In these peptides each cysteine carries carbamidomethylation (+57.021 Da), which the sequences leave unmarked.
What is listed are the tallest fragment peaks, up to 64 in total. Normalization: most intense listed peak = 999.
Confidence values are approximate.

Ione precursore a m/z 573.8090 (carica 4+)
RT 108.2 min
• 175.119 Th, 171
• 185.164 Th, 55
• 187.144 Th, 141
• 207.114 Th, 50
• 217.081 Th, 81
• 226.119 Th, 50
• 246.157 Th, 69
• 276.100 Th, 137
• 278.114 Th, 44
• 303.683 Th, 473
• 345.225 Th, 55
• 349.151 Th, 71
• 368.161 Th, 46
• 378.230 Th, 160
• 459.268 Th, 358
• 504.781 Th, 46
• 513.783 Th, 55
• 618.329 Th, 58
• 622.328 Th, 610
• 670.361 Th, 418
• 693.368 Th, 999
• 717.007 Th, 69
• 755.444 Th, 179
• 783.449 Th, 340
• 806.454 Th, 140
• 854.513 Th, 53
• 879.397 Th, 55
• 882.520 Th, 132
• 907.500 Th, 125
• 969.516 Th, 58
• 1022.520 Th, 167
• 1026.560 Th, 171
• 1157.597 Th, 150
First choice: SALRQNIVSGMLDTIAYNVAR (confidence 0.99)
Calculated monoisotopic mass: 2291.2056 Da | Explained intensity: 75% | Precursor neutral mass: 2291.207 Da | Order not shown by the fragments: S1-N6, S9-G10
Identified fragments:
y1	175.119
y2	246.157
y3	345.225
y4	459.268
y5	622.328
y6	693.368
y7	806.454
y8	907.500
y9	1022.520
b6	670.361
b7	783.449
b8	882.520
b10	1026.560
b10^2	513.783
b11	1157.597
b10-18^2	504.781
internal-DT	217.081
internal-SGM	276.100
internal-YN	278.114
internal-AYN	349.151

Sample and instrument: Material from Streptococcus mutans serotype C was analysed. Experimental condition: material: cytoplasmic membrane; medium: Terleckyj defined medium; genotype: wild type. The peptides come from proteins digested with trypsin. Instrument for these spectra: Q Exactive HF.